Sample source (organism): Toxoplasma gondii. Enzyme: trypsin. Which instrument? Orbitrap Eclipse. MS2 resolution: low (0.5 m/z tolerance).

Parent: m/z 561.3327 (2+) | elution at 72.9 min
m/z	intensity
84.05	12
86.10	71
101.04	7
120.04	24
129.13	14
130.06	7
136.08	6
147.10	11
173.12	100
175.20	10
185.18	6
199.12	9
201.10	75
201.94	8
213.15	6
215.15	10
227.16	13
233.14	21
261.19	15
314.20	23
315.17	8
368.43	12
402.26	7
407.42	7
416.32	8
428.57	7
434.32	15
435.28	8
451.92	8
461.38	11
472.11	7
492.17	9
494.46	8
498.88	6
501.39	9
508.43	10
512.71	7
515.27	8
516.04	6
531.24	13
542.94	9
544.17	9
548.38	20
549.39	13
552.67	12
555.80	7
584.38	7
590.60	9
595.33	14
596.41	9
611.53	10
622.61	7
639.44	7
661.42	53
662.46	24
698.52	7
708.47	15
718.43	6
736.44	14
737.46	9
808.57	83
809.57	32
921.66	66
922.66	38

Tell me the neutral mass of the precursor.
1120.651 Da, where the mass equals 2 times (m/z − 1.00728).

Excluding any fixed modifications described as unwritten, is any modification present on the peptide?
No modification to report.

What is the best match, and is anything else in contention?
SLLFLNSSIK
Conf.: very strong, 99%

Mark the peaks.
173.12 a2
808.57 y7
201.10 b2
86.10 immonium L/I
921.66 y8
661.42 y6
922.66 y8 M+1
809.57 y7 M+1
120.04 immonium F
662.46 y6 M+1
314.20 b3
548.38 y5
434.32 y4
129.13 y1-H2O
531.24 y5-NH3
552.67 parent-H2O++
461.38 b4
147.10 y1
416.32 y4-H2O

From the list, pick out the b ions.
b2, b3 and b4.

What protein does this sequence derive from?
Small ribosomal subunit protein uS2c (Q9MTD5), residues 66 to 75.

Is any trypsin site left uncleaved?
Zero.

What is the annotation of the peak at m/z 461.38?
Ion b4 is the peak at m/z 461.38: the first 4 residues (SLLF), charge 1+.